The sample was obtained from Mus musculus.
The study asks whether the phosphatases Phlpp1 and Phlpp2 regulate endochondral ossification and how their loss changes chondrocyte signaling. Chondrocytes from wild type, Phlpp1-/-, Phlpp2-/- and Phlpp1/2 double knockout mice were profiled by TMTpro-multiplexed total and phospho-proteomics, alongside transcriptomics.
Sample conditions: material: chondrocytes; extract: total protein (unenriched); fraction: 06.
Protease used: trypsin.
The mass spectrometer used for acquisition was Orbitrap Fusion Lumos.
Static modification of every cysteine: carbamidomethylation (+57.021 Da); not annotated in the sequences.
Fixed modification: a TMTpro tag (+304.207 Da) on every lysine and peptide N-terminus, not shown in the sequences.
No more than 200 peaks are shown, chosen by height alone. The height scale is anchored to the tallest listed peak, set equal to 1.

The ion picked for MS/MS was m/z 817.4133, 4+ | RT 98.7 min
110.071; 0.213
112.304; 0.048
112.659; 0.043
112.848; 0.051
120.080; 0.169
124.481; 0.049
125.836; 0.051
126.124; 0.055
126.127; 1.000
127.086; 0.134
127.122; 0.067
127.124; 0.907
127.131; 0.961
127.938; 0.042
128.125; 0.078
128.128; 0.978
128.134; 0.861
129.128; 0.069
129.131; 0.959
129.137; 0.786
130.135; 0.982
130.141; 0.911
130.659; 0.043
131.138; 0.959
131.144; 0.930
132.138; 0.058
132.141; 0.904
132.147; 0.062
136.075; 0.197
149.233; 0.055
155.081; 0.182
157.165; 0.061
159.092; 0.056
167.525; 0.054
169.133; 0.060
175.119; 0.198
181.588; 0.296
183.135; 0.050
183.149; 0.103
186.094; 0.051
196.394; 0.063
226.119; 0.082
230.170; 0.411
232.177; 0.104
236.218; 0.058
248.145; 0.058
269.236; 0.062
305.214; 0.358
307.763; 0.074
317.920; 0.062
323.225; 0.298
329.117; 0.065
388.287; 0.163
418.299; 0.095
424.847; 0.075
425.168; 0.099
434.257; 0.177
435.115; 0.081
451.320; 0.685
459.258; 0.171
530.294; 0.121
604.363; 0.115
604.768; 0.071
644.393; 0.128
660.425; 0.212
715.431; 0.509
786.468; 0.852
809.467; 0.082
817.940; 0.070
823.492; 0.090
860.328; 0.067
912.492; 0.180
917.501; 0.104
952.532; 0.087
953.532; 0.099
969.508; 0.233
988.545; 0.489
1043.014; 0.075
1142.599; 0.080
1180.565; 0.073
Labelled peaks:
| m/z | ion |
|---|---|
| 175.119 | y1 |
| 912.492 | y10 |
| 969.508 | y11 |
| 644.393 | b3 |
| 715.431 | b4 |
| 786.468 | b5 |
| 917.501 | b6 |
| 988.545 | b7 |
| 226.119 | APG internal |
| 305.214 | whole tag |
| 126.124 | reporter |
| 126.127 | reporter |
| 127.122 | reporter |
| 127.124 | reporter |
| 127.131 | reporter |
| 128.125 | reporter |
| 128.128 | reporter |
| 128.134 | reporter |
| 129.128 | reporter |
| 129.131 | reporter |
| 129.137 | reporter |
| 130.135 | reporter |
| 130.141 | reporter |
| 131.138 | reporter |
| 131.144 | reporter |
| 132.138 | reporter |
| 132.141 | reporter |
| 132.147 | reporter |
Potential peptides: {"PIEAAMAAAAAPGSGNGVGGGGGTAGPGSGAGTLPR": "60%", "something else": "40%"}
Observed mass: 3265.624 Da